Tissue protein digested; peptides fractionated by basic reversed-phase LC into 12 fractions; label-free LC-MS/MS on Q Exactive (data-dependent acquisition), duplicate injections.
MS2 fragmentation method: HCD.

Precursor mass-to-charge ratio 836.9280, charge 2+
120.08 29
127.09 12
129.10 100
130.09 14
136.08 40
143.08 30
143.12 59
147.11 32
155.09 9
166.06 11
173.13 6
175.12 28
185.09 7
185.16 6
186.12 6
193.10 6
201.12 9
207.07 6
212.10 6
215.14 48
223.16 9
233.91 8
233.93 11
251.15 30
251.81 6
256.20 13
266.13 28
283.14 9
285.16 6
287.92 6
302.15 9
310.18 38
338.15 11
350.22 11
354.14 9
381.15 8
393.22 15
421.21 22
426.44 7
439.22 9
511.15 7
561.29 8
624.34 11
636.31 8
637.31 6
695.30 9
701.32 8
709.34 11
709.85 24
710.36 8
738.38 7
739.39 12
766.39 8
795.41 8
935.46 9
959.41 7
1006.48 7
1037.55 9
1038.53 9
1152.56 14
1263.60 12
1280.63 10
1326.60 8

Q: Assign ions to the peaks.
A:
129.10 → y1-H2O
136.08 → imm(Y)
310.18 → y2
147.11 → y1
143.08 → b1
421.21 → y3-H2O
393.22 → b3
1152.56 → y9
130.09 → y1-NH3
1263.60 → y10-NH3
624.34 → y5
709.34 → y11^2
1280.63 → y10
935.46 → b7
439.22 → y3
1037.55 → y8
381.15 → int. HQD
636.31 → b5
738.38 → y6

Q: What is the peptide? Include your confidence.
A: (carb)-VLHQDWLNGKEYK
Match confidence: 0.99